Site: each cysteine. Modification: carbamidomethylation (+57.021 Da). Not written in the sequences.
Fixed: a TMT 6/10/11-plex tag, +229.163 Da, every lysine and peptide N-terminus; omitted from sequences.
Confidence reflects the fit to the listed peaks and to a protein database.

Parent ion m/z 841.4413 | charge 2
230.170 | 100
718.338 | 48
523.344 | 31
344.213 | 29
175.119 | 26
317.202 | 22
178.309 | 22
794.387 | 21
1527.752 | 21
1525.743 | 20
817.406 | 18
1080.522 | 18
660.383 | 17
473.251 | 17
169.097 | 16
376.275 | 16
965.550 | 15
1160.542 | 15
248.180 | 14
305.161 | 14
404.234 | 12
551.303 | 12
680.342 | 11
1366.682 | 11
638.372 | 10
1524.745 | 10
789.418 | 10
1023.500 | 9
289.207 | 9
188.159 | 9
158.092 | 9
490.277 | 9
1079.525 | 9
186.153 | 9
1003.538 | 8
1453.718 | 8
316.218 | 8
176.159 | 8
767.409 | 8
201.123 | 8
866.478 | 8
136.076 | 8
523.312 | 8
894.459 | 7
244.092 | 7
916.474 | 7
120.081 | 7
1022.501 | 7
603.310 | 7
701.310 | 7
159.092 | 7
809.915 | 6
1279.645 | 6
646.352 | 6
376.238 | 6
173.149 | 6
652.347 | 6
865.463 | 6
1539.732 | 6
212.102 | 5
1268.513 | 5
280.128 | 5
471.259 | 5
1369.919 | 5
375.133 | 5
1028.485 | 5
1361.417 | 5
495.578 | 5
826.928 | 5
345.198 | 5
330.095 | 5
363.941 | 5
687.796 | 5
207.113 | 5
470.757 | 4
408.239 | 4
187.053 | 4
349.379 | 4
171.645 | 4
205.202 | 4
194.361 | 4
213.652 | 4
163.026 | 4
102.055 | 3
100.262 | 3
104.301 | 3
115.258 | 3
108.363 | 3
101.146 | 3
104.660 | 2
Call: SSFENVEGLPAFR
ID confidence: 0.99
Other candidates: -
Formula: C73[13C]4H117N18[15N]O23
Mass error: +0.4 ppm
Bond coverage: 10 of 12
From protein: Lysosome membrane protein 2 (Scarb2, O35114)
Position in protein: 282-294
Protein's organism: Mus musculus
Observed mass: 1680.868 Da
Peptide ends: one end was not made by the enzyme
Annotation:
- imm E, 102.055
- imm F, 120.081
- y1-NH3, 158.092
- y1, 175.119
- intact tag, 230.170
- a1, 289.207
- y2-NH3, 305.161
- b1, 317.202
- a2, 376.238
- b2, 404.234
- y4-NH3, 473.251
- y4, 490.277
- a3, 523.312
- b3, 551.303
- a4, 652.347
- y6, 660.383
- b4, 680.342
- y7, 789.418
- b5, 794.387
- b7, 1022.501
- b8, 1079.525

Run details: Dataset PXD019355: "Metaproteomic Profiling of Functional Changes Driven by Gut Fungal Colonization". Species sampled: Mus musculus. Recorded for this sample: material: jejunal tissue. The enzyme used for digestion was trypsin. Instrument: Orbitrap Fusion Lumos, HCD.